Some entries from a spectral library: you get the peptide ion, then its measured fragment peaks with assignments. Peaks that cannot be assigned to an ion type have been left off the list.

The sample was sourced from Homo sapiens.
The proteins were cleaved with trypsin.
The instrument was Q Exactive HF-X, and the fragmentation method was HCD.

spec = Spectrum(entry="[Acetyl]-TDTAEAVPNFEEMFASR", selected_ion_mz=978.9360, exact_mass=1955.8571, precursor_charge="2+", mz=[1227.540,560.218,431.176,413.165,631.253,360.139,342.127,1326.609,542.207,175.118,1526.679,272.123,201.086,241.080,611.292,333.185,1130.499,302.135,614.269,740.335,262.149], intensity=[100,49,34,31,26,20,19,11,8,8,6,6,6,5,5,4,4,4,4,4,3], assignment=["y10","b5","b4","b4-H2O","b6","b3","b3-H2O","y11","b5-H2O","y1","y13","internal AEA","internal AE","b2-H2O","y5","y3","y9","internal TAE","y10²⁺","y6","y2"])
Match confidence: confident

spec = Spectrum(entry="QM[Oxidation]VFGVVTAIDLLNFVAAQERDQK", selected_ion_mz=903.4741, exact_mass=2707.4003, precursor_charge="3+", mz=[259.074,945.473,358.142,1305.653,276.101,1044.543,562.232,1016.047,874.436,966.514,505.210,1094.091,1191.608,275.171,1418.736,1646.845,803.401,1167.631,258.143,304.165,897.474,1159.582,375.169,401.203,916.486,823.927,357.159,661.303,258.090,546.299,915.987,311.171,675.340,759.384,1531.822,522.778,257.160,931.469,1217.169,660.315,766.412,880.466,1288.628,300.155,1177.583,678.326,1759.932,1065.581,212.103,403.235,201.123,653.329,229.118], intensity=[100,99,90,75,66,64,64,52,49,43,40,39,37,35,35,29,29,28,27,26,25,24,23,23,23,22,21,21,20,18,18,17,17,16,16,16,16,15,15,14,14,14,14,14,13,13,12,12,11,11,10,10,10], assignment=["b2-NH3","y8","b3-NH3","y11","b2","y9","b5-NH3","y18²⁺","y7","y17²⁺","b4-NH3","y20²⁺","y10","y2","y12","y14","y6","y21²⁺","y2-NH3","internal VFG","precursor-H2O³⁺","b11-H2O","b3","internal TAID","y16²⁺ isotope","y14²⁺","b3-H2O","b6-NH3","b2-H2O","y4","y16²⁺","b3-CH4SO","y5","b7-H2O","y13","y9²⁺","y2-H2O","b9-H2O","y22²⁺","b6-H2O","y13²⁺","y15²⁺","y11-NH3","internal AID","b11","b6","y15","y19²⁺","b2-CH4SO","internal VFGV","internal VT","y11²⁺","internal ID"])
Match confidence: confident

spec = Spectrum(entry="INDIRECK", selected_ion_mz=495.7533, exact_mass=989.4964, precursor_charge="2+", mz=[86.097,129.102,147.113,84.081,877.420,130.086,439.215,763.375,648.351,228.134,250.122,88.040,84.045,87.056,200.139,487.242,101.108,741.392,102.056,211.109,343.163,486.744,324.677], intensity=[100,48,33,29,15,11,11,10,10,7,7,6,6,5,5,5,4,4,4,3,3,3,2], assignment=["immonium L/I","y1-H2O","y1","immonium K-NH3","y7","y1-NH3","y7²⁺","y6","y5","b2","y2","immonium D","immonium E-H2O","immonium N","a2","precursor-NH3²⁺","immonium K","b6","immonium E","b2-NH3","b3","precursor-H2O²⁺","y5²⁺"])
Match confidence: confident

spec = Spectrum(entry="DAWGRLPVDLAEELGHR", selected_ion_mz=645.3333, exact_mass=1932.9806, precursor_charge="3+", mz=[159.091,740.366,1010.501,811.402,611.325,369.199,159.076,175.118,482.284,781.422,874.464,699.359,1039.516,924.492,895.479,187.070,505.752,406.203,1123.570,562.295], intensity=[100,68,64,61,48,45,43,38,36,33,29,24,17,15,15,15,13,13,13,12], assignment=["immonium W","y6","b9","y7","y5","y3","a2","y1","y4","y14²⁺","y15²⁺","b6","y9","y8","b8","b2","b9²⁺","y7²⁺","b10","b10²⁺"])
Match confidence: confident

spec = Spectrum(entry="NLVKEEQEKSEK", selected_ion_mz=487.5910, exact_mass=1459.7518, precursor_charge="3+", mz=[470.299,129.102,200.139,617.320,147.113,567.786,228.134,130.086,481.916,1006.463,673.860,101.071,363.185,503.737,102.055,620.325,494.733,258.145,877.414,491.281,439.214], intensity=[100,84,56,40,39,30,20,16,10,10,8,6,6,6,5,5,5,4,4,4,4], assignment=["internal LVKE","y1-H2O","a2","y10²⁺","y1","y9²⁺","b2","y1-NH3","precursor-NH3³⁺","y8","y11²⁺","immonium Q","y3","y8²⁺","immonium E","y5","y8-H2O²⁺","y2-H2O","y7","y4","y7²⁺"])
Match confidence: confident